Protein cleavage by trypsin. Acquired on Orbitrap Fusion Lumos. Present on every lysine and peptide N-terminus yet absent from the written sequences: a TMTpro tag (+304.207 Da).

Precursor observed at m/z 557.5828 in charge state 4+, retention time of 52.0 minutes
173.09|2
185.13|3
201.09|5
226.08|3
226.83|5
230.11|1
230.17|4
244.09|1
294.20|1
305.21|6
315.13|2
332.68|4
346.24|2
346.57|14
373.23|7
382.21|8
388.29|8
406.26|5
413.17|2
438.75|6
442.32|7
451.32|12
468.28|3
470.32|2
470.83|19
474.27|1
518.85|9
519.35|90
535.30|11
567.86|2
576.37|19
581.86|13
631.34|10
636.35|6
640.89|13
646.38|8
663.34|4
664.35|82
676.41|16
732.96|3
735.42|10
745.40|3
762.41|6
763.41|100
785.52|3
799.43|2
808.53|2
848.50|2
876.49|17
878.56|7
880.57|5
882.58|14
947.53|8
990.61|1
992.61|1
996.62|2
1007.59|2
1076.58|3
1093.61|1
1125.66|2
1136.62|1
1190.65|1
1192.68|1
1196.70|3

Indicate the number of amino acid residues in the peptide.
Residues: 12.

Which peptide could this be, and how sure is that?
TEEVIAENPGKK (confidence 99%)

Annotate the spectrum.
- y1, 451.32
- y2^2+, 442.32
- y3^2+, 470.83
- y4^2+, 519.35
- y4^3+, 346.57
- y5^2+, 576.37
- y6^2+, 640.89
- y7^2+, 676.41
- y8^2+, 732.96
- b1, 406.26
- b2, 535.30
- b3, 664.35
- b4, 763.41
- b6, 947.53
- b7, 1076.58
- y5-17^2+, 567.86
- b4-18, 745.40
- a3, 636.35
- a4, 735.42
- internal-AE-28, 173.09
- internal-IA, 185.13
- internal-AE, 201.09
- internal-EN-18, 226.08
- internal-EN, 244.09
- internal-AEN, 315.13
- intact tag, 305.21

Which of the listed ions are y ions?
y1, y2, y3, y4, y5, y6, y7 and y8.

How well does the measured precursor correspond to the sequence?
Theoretical m/z = 557.5833, thus error = -0.9 ppm.

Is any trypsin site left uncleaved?
Count: 1. Location: after K11.

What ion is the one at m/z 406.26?
The ion b1 accounts for m/z 406.26: the first residue (T), charge 1+.